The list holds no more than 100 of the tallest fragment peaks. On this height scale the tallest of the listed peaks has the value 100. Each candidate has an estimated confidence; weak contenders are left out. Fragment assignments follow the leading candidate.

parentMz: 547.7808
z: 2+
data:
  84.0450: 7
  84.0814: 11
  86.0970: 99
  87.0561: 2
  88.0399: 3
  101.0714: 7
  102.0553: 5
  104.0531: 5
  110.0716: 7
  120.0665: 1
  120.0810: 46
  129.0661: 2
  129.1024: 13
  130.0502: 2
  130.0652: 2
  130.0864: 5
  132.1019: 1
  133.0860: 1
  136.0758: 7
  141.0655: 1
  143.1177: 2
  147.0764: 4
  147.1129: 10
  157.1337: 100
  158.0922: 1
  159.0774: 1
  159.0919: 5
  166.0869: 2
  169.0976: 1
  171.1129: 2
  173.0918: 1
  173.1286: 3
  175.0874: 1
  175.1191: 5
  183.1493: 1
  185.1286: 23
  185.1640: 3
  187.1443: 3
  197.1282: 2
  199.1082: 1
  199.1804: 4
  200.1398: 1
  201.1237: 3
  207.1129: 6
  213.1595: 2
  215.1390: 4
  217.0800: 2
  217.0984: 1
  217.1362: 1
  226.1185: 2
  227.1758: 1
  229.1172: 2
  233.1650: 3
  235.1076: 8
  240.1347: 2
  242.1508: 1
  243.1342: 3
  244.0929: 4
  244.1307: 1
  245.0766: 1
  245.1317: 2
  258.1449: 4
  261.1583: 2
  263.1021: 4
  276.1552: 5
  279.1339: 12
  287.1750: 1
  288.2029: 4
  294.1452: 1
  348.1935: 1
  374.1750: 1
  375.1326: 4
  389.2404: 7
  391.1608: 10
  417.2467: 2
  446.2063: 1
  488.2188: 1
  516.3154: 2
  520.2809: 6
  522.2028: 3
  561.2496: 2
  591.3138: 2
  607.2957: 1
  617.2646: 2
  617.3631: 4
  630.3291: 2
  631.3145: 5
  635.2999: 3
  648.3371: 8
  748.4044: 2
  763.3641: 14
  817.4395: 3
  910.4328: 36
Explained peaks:
y1	147.1129
y2	276.1552
y3	389.2404
y4	520.2809
y5	648.3371
y6	763.3641
y7	910.4328
b2	185.1286
y1-H2O	129.1024
y1-NH3	130.0864
y2-H2O	258.1449
y5-H2O	630.3291
y5-NH3	631.3145
a2	157.1337
LE-CO internal	215.1390
ML-CO internal	217.1362
IF-CO internal	233.1650
FD-CO internal	235.1076
LE internal	243.1342
DQ internal	244.0929
ML internal	245.1317
IF internal	261.1583
FD internal	263.1021
MLE internal	374.1750
DQM internal	375.1326
FDQ internal	391.1608
DQML internal	488.2188
FDQM internal	522.2028
imm(E-H2O)	84.0450
imm(K-NH3)	84.0814
imm(L/I)	86.0970
imm(D)	88.0399
imm(Q)	101.0714
imm(E)	102.0553
imm(M)	104.0531
imm(F)	120.0810
Best hit: AIFDQMLEK [0.99]
PTMs: none; Formula: C49H79N11O15S; Precursor error: -0.7 ppm; Matched intensity: 77%; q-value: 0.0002; Species: Nematostella vectensis; Neutral mass: 1093.547 Da; Residues the ladder does not order: A1-I2

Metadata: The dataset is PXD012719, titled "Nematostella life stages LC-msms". Sample origin: Nematostella vectensis. Digest: trypsin. The mass spectrometer was Q Exactive. These are deconvoluted peaks, so an ion of higher charge, the precursor included, can appear at its 1+ m/z.